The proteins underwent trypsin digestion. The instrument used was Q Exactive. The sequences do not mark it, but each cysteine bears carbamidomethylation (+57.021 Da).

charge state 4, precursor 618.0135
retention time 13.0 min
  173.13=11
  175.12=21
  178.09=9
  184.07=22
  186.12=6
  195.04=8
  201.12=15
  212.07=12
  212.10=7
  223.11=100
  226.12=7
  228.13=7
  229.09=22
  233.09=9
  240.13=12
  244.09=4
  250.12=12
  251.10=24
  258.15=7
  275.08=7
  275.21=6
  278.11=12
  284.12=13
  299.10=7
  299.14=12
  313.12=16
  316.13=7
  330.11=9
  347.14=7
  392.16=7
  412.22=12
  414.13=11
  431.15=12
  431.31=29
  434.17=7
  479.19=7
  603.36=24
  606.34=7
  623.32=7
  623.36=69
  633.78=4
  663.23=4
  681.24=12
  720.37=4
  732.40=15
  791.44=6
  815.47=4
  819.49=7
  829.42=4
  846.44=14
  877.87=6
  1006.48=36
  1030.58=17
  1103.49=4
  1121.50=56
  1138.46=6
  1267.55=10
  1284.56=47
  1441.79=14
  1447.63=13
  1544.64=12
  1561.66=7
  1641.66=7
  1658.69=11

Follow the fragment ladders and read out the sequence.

The precursor is at m/z 618.0135, its charge is 4+, and its neutral mass is 2468.025 Da.

The y ions, taken from the C-terminus, build up from water plus a proton (19.018):
y2 275.21: +256.19 = perhaps K + K
y3 431.31: +156.10 = R
y5 603.36: +172.05 = a gap that could be D + G
y6 732.40: +129.04 = E
y7 846.44: +114.04 = N
y8 1006.48: +160.04 = C(+57.02)
y9 1121.50: +115.02 = D
y10 1284.56: +163.06 = Y
y11 1447.63: +163.07 = Y
y12 1561.66: +114.03 = N
The gap from the last y ion to the whole peptide (MH+) is 907.37, which corresponds to a gap (residues unknown)

The b series goes from the N-terminus, and its starting value is a proton (1.007):
b2 251.10: +250.09 = a gap that could be S + Y
b4 479.19: +228.09 = a gap that could be M + P, or N + N
b6 681.24: +202.05 = a gap that could be D + S

Given the precursor mass, the b ion at 681.24 and the y ion at 1561.66 break bonds that are 227.14 apart: a gap that could be A + R, or L/I + N, or Q + V

Sequence with mass gaps: (250.09 Da)(228.09 Da)(202.05 Da)(227.14 Da)NYYDCNE(172.05 Da)R(256.19 Da).

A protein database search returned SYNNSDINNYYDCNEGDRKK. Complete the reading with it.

SY weighs 250.095, for the gap of 250.09.
NN weighs 228.086, for the gap of 228.09.
SD weighs 202.059, for the gap of 202.05.
IN weighs 227.127, for the gap of 227.14.
GD weighs 172.048, for the gap of 172.05.
KK weighs 256.190, for the gap of 256.19.
Calculated mass 2468.030 Da; observed 2468.025 Da.

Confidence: 0.99
Peak labels: 275.21 = y2 +KK, 431.31 = y3 +R, 603.36 = y5 +GD, 732.40 = y6 +E, 846.44 = y7 +N, 1006.48 = y8 +C, 1121.50 = y9 +D, 1284.56 = y10 +Y, 1447.63 = y11 +Y, 1561.66 = y12 +N, 251.10 = b2 +SY, 479.19 = b4 +NN, 681.24 = b6 +SD, 829.42 = y7-17, 1103.49 = y9-18, 1267.55 = y10-17, 633.78 = y10-18^2, 1544.64 = y12-17, 1658.69 = y13-17, 233.09 = b2-18, 347.14 = b3-18, 663.23 = b6-18, 223.11 = a2, 228.13 = internal IN, 229.09 = internal NN, 244.09 = internal NE, 250.12 = internal YN-28, 275.08 = internal CN, 278.11 = internal YN, 316.13 = internal NNS, 392.16 = internal YNN, 431.15 = internal NNSD